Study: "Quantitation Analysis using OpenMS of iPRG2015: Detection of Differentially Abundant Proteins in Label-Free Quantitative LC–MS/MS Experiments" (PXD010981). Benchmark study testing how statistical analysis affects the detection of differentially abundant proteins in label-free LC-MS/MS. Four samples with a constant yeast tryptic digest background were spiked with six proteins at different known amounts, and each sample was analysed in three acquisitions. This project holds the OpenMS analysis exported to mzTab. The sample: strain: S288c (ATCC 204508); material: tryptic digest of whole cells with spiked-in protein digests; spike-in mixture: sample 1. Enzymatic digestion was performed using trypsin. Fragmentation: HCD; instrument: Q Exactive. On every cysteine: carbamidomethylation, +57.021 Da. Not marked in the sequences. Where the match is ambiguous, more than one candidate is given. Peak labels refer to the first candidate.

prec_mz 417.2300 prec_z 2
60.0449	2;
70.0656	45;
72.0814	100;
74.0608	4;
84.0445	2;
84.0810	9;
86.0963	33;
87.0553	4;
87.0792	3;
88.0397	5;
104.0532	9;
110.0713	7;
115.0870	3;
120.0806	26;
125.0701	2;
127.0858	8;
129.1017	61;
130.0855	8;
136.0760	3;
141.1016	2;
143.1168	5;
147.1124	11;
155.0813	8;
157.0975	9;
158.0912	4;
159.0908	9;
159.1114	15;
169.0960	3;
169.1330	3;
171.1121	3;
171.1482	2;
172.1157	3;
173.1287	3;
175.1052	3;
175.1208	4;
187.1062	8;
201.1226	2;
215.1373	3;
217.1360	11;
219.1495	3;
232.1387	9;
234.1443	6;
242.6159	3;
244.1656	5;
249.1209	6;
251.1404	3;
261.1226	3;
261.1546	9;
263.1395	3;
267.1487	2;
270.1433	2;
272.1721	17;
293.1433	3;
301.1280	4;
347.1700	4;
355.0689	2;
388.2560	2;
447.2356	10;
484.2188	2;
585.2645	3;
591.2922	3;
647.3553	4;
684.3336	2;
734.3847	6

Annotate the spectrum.
60.0449 S immonium, 72.0814 V immonium, 84.0810 K-NH3 immonium, 86.0963 L/I immonium, 87.0553 N immonium, 129.1017 y1-H2O, 130.0855 y1-NH3, 147.1124 y1, 159.0908 W immonium, 159.1114 a2, 169.0960 b2-H2O, 187.1062 b2, 261.1546 y2, 447.2356 y3, 647.3553 y5, 734.3847 y6

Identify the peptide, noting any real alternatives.
  VSSIWNK [98%]

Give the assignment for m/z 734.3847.
The m/z 734.3847 peak is y6, meaning the last 6 residues (SSIWNK), charge 1+.